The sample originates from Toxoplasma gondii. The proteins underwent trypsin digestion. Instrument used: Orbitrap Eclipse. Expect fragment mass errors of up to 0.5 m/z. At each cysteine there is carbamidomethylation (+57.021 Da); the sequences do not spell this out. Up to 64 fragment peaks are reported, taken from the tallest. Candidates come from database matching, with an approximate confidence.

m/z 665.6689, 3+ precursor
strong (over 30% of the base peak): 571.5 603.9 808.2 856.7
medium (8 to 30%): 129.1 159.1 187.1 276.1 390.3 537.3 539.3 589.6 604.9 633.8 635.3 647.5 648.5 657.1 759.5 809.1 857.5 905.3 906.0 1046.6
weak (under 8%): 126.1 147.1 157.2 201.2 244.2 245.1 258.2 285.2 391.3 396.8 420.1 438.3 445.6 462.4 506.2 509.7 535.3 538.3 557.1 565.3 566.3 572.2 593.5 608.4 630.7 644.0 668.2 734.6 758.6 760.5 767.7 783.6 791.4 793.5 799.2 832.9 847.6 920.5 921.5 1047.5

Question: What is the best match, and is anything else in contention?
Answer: VSPPPPKDEKEGVETEEK (confidence 99%)

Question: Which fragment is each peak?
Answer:
129.1: y1-H2O
147.1: y1
159.1: a2
187.1: b2
258.2: y2-H2O
276.1: y2
506.2: y4
539.3: y14 3+
571.5: y15 3+
589.6: y10 2+
603.9: y16 3+
635.3: y5
759.5: y13 2+
791.4: y7
808.2: y14 2+
856.7: y15 2+
905.3: y16 2+
920.5: y8

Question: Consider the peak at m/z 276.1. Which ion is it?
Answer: The peak at m/z 276.1 comes from y2, that is, the last 2 residues (EK), charge 1+.

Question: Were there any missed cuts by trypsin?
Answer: The count is 2, after K7 and K10.

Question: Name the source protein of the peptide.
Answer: Uncharacterized protein (TGME49_234270, S8GEH3), residues 2114 to 2131.